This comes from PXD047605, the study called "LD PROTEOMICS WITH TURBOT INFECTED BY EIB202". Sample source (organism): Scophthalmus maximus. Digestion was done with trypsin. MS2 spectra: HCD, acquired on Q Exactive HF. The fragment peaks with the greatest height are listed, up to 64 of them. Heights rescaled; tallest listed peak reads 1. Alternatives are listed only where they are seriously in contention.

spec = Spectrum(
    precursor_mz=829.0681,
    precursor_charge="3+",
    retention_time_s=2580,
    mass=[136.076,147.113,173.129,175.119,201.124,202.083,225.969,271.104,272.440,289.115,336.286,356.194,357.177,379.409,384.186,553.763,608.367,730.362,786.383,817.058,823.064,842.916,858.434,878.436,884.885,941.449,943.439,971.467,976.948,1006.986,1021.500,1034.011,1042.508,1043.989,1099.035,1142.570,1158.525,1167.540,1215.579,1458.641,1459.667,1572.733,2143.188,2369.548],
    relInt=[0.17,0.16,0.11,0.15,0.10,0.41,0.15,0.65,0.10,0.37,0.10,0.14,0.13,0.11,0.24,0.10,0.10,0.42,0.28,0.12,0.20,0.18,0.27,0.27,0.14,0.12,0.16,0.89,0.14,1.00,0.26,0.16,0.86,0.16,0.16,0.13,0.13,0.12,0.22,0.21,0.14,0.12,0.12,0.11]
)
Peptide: SNSIAAGEALLNEGHYGAPEVTER (high)
Modifications: none | Formula: C105H165N31O39 | Theoretical neutral mass: 2484.1881 Da | Error: -2.3 ppm | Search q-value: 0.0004 | Neutral mass: 2484.182 Da | Peptide ends: one end was not made by the enzyme
Annotation:
mz,ion
136.08,imm. Y
173.13,int(SI-CO)
175.12,y(1)
201.12,int(SI)
202.08,b(2)
271.10,b(3)-H2O
289.12,b(3)
357.18,y(6)-NH3^2
384.19,b(4)-H2O
730.36,y(6)
786.38,y(14)^2
823.06,precursor-H2O^3
842.92,b(17)^2
858.43,y(8)
878.44,y(16)^2
971.47,y(18)^2
1006.99,y(19)^2
1021.50,y(9)
1034.01,y(20)-NH3^2
1042.51,y(20)^2
1099.04,y(21)^2
1142.57,y(22)^2
1215.58,y(11)
1458.64,y(13)